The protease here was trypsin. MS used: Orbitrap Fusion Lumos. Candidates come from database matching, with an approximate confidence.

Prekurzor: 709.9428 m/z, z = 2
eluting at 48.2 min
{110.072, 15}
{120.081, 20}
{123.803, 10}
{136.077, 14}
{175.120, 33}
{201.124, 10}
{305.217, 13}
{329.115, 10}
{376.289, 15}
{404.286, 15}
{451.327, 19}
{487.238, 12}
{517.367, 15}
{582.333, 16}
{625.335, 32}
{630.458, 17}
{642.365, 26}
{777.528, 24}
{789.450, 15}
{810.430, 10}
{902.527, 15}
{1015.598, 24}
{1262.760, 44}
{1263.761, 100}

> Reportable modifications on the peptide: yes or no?
Yes. The peptide carries the following: a TMTpro tag on the N-terminus.

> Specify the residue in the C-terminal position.
The residue is arginine (R).

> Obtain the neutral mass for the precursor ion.
It is 1417.871 Da, since (m/z − 1.00728) × 2 gives that value.

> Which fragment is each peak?
175.120	y1 +R
642.365	y6
902.527	y8 +LF
1015.598	y9 +L
404.286	b1 +[+304.2071]-V
517.367	b2 +L
630.458	b3 +L
777.528	b4 +F
625.335	y6-NH3
376.289	a1
120.081	imm F
305.217	intact tag

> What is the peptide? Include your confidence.
[+304.2071]-VLLFPPVSSR
Estimated confidence: 99%

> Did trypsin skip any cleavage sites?
No, none.

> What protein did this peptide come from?
R3H and coiled-coil domain-containing protein 1 (R3hcc1, Q8BSI6), residues 38 to 47.

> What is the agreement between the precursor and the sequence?
m/z (calc) = 709.9382; error = +6.5 ppm.

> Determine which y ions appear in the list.
y1, y6, y8 and y9.